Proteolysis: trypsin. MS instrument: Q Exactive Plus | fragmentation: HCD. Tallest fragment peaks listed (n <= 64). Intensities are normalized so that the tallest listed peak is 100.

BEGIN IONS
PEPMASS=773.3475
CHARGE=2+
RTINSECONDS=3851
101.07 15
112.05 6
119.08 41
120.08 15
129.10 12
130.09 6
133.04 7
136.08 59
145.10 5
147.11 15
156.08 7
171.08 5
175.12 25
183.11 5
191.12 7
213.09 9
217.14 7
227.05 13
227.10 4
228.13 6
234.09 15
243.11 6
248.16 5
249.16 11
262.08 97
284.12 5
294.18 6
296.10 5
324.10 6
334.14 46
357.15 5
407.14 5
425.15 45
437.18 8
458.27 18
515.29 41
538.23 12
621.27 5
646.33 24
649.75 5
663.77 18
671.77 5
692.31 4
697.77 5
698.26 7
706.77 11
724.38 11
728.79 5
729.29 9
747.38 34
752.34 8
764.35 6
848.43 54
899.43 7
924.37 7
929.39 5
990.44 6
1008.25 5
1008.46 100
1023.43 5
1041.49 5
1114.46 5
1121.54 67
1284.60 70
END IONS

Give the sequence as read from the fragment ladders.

Precursor m/z 773.3475, charge 2+, neutral mass 1544.680 Da.

y ions read from the C-terminal end; the starting point is water plus a proton (19.018):
y1 175.12: +156.10 = R
y 458.27: +283.15 = tentatively P + W, order unknown
y 515.29: +57.02 = G
y 646.33: +131.04 = M
y 747.38: +101.05 = T
y 848.43: +101.05 = T
y 1008.46: +160.03 = C(+57.02)
y 1121.54: +113.08 = L/I
y 1284.60: +163.06 = Y
Remainder from the last y ion to MH+: 261.09 = tentatively C(+57.02) + T, or M(+15.99) + N, order unknown

b fragments, read from the N-terminus, starting with one proton (1.007):
b2 262.08: +261.07 = tentatively C(+57.02) + T, or M(+15.99) + N, order unknown
b3 425.15: +163.07 = Y
b4 538.23: +113.08 = L/I
b5 698.26: +160.03 = C(+57.02)

These singly charged ions give only part of the sequence: {261.07}YLC[Carbamidomethyl]TTMG{283.15}R. L stands for leucine or isoleucine, which have the same mass.

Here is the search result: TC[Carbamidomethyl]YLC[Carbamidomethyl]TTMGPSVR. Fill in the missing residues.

261.07 = TC[Carbamidomethyl] (calculated 261.078)
283.15 = PSV (calculated 283.153)
The peptide's calculated mass is 1544.679 Da.

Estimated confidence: almost certain
Assignments:
133.04  immonium C(cam)
136.08  immonium Y
175.12  y1
234.09  a2
262.08  b2
296.10  C[Carbamidomethyl]Y-CO internal
324.10  C[Carbamidomethyl]Y internal
407.14  b3-H2O
425.15  b3
437.18  C[Carbamidomethyl]YL internal
458.27  y4
515.29  y5
538.23  b4
646.33  y6
698.26  b5
747.38  y7
848.43  y8
990.44  y9-H2O
1008.46  y9
1121.54  y10
1284.60  y11